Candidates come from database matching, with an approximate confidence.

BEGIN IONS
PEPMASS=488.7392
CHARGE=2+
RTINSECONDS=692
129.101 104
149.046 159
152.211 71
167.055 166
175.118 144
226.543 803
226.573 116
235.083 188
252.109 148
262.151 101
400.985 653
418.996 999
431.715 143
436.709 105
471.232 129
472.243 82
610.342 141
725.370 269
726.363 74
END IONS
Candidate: NHDGHVAAR, 99%
Formula: C39H61N17O13; Precursor error: +0.4 ppm; Protein: Ribosomal protein L21e (FOMPIDRAFT_1024264, S8E7S7); Position in protein: 112-120; Residues the ladder does not order: G4-A8
Matched peaks:
175.118: y1
235.083: b2-17
252.109: b2
431.715: y8^2
610.342: y6
725.370: y7

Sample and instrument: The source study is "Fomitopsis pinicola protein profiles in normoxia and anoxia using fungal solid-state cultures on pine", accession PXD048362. Origin (species): Fomitopsis pinicola. The sample was digested using trypsin. The experiment used Orbitrap Exploris 480 as its mass spectrometer.